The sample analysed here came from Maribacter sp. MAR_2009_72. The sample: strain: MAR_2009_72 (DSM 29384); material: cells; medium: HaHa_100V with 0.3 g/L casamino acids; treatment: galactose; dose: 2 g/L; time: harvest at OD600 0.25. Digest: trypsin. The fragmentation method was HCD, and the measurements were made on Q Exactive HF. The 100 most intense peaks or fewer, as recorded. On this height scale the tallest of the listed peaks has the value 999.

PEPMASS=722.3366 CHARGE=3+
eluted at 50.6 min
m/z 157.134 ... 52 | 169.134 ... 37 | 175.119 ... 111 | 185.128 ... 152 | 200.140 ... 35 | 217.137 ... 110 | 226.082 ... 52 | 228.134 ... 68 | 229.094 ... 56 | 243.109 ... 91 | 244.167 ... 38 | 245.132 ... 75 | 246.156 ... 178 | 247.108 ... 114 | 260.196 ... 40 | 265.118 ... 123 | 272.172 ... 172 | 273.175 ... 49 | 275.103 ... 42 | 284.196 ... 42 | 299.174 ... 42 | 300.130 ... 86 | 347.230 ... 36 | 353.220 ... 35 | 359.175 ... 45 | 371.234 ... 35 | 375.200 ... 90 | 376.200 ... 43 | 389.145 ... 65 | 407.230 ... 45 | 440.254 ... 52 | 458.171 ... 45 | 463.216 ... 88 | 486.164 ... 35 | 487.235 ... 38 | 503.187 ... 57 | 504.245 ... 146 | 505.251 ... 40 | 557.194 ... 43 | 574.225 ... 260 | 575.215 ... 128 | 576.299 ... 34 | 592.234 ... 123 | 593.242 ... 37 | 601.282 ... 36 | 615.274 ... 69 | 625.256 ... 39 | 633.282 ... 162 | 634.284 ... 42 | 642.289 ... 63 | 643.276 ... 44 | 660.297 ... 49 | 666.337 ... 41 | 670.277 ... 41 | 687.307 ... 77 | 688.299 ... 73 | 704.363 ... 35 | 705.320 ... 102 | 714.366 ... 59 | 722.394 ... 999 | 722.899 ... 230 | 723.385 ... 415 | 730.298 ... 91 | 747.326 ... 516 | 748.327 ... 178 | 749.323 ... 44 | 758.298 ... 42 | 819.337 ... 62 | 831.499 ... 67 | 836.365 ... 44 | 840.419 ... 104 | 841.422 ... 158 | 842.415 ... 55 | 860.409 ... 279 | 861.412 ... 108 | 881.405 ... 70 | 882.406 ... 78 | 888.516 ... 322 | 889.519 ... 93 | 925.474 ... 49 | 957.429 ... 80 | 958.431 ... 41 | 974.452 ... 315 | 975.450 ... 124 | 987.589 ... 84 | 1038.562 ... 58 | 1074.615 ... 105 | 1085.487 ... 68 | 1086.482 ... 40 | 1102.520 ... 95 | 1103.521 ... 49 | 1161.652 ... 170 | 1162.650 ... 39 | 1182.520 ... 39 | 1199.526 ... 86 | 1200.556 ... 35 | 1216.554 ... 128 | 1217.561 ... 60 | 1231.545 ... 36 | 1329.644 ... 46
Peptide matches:
1) EYNNAIMLNQNLNEEEAR (confidence 99%)
Mods: none; Molecular formula: C89H141N27O34S; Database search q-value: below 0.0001; Source protein: Cytochrome c, mono-and diheme variants (SAMN05192540_0922, A0A1H4KGI1); Position in protein: 133-150
Fragment matches: AI-CO internal at 157.13, y1 at 175.12, AI internal at 185.13, LN-CO internal at 200.14, IM-CO internal at 217.14, LN internal at 228.13, NN internal at 229.09, NQ internal at 243.11, IM internal at 245.13, y2 at 246.16, a2 at 265.12, b2-H2O at 275.10, NAI internal at 299.17, NNA internal at 300.13, MLN internal at 359.18, y3 at 375.20, y3 isotope at 376.20, b3-H2O at 389.15, MLNQ internal at 487.24, b4-H2O at 503.19, y4 at 504.25, y4 isotope at 505.25, b5-H2O at 574.23, b5-NH3 at 575.22, b5 at 592.23, b5 isotope at 593.24, y5-H2O at 615.27, y5 at 633.28, y5 isotope at 634.28, b6-H2O at 687.31, b6-NH3 at 688.30, b6 at 705.32, y6-NH3 at 730.30, y6 at 747.33, y6 isotope at 748.33, b7-NH3 at 819.34, b7 at 836.37, y7 at 860.41, y7 isotope at 861.41, y8-NH3 at 957.43, y8-NH3 isotope at 958.43, y8 at 974.45, y8 isotope at 975.45, y9-NH3 at 1085.49, y9-NH3 isotope at 1086.48, y9 at 1102.52, y9 isotope at 1103.52, y10-NH3 at 1199.53, y10 at 1216.55, y10 isotope at 1217.56, y11 at 1329.64